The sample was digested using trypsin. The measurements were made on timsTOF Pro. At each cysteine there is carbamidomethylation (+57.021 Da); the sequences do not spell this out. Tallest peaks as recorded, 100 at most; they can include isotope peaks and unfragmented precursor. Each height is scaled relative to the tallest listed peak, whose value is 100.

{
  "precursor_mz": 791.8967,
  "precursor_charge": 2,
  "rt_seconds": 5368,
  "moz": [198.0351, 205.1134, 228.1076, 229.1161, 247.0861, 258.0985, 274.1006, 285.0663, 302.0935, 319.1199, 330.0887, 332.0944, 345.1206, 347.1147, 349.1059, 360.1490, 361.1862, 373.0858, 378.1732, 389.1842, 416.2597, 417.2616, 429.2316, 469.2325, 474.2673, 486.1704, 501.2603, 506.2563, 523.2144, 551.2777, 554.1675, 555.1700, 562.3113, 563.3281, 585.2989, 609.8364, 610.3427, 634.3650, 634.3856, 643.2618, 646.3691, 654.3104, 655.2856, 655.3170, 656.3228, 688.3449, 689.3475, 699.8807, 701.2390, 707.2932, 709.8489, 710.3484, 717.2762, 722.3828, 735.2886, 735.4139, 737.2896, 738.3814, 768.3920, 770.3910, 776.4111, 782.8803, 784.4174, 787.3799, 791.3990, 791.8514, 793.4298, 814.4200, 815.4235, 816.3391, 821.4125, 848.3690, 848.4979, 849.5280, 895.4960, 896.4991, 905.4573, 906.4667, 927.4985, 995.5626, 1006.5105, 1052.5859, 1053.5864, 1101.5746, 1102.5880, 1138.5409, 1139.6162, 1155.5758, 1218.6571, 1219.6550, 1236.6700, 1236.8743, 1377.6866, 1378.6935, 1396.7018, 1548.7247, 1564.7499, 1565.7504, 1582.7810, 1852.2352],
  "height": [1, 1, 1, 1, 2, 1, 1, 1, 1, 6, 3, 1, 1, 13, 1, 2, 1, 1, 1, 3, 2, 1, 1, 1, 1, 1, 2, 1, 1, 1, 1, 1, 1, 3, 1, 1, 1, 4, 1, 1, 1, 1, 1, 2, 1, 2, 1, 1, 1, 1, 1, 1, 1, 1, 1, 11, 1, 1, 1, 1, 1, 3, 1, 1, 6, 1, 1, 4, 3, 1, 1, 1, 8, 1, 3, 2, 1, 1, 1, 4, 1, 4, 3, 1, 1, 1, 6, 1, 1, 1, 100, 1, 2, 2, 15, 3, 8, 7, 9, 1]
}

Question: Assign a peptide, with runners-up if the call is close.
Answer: WCPSGFLTAFQLR (secure, 99%)

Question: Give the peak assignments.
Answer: a2 = 319.1199, internal-CPS = 345.1206, b2 = 347.1147, y3 = 416.2597, y3 isotope = 417.2616, y4 = 563.3281, y11-H2O^2+ = 609.8364, y11-H2O^2+ isotope = 610.3427, y5 = 634.3650, a6 = 707.2932, b6-H2O = 717.2762, b6 = 735.2886, y6 = 735.4139, parent-H2O^2+ = 782.8803, b7 = 848.3690, y7 = 848.4979, y8 = 995.5626, y9 = 1052.5859, y9 isotope = 1053.5864, y10 = 1139.6162, y11-H2O = 1218.6571, y11-H2O isotope = 1219.6550, y11 = 1236.6700, y12-H2O = 1378.6935, y12 = 1396.7018, parent = 1582.7810

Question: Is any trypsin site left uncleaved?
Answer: No.